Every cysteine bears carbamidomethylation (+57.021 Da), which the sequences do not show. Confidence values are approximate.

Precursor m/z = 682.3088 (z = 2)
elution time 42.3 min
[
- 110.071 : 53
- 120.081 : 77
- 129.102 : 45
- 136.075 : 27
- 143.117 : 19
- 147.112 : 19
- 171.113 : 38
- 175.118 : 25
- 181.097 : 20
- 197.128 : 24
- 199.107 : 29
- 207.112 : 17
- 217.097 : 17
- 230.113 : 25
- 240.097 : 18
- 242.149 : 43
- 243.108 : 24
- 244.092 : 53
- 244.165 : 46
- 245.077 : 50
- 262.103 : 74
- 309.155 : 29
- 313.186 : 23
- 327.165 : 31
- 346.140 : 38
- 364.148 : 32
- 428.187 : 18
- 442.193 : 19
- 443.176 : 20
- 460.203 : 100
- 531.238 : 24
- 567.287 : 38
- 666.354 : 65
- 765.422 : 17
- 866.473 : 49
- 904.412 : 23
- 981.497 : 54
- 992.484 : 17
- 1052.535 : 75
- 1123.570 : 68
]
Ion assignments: 460.203 (y4); 120.081 (immonium F); 262.103 (y2); 244.092 (y2-18); 245.077 (y2-17); 346.140 (b3-18); 364.148 (b3); 327.165 (internal-PTQ); 309.155 (internal-PTQ-18); 531.238 (y5); 904.412 (b8); 443.176 (y4-17); 442.193 (y4-18); 428.187 (internal-NQNA); 217.097 (b2-18); 207.112 (a2)
Proposed peptide: FSELNQNAPTQD
Certainty: 0.90
Modifications: none
Calculated mass: 1362.6052 Da
Mass error: -1.6 ppm
Explained intensity: 42%
Cleavages seen: 4 of 11
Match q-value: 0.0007
Protein match: Mitochondrial import inner membrane translocase subunit (BnaA09g13040D, A0A078JX64)
Protein positions: 82-93
Organism: Brassica napus
Measured neutral mass: 1362.603 Da
Likely also present: AAVAADTVVGYTAR/2 at m/z 682.86, with 175.118 (y1); 242.149 (b3); 313.186 (b4); 567.287 (y5); 666.354 (y6); 765.422 (y7); 866.473 (y8); 981.497 (y9); 1052.535 (y10); 1123.570 (y11)

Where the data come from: Sample conditions: organism: Brassica napus; material: rapeseed protein isolate; extract: alkaline extraction, acid precipitation, soluble at pH 7.2, ultrafiltration 3 kDa. The peptides result from digestion with trypsin. Fragmentation: HCD; instrument: Orbitrap Exploris 480.